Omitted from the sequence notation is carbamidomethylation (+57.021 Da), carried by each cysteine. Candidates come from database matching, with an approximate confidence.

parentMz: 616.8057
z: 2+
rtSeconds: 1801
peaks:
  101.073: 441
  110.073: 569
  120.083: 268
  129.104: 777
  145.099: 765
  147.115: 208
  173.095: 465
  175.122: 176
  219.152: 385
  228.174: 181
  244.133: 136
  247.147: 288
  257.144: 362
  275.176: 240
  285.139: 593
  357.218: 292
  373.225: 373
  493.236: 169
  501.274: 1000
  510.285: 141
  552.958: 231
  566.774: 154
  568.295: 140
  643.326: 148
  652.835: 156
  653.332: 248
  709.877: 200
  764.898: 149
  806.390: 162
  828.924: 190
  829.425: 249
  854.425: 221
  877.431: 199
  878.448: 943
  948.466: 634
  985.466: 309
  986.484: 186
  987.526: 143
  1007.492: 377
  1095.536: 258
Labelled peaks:
175.122 y1+ +R
643.326 y7+
806.390 y8+ +Y
877.431 y9+ +A
948.466 y10+ +A
1095.536 y11+ +F
285.139 b2+ +HF
568.295 y6-H2O+
257.144 a2+
110.073 imm(H)
120.083 imm(F)
Top candidate: HFAAYGAPEGGR
Certainty: 99%
Modifications: none
Monoisotopic mass: 1231.5734 Da
Backbone bonds with an ion: 6 of 11
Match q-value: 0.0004
Observed mass: 1231.597 Da

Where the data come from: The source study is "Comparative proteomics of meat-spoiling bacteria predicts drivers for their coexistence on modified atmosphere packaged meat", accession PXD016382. Proteolytic enzyme: trypsin. MS instrument: Q Exactive HF-X | fragmentation: HCD.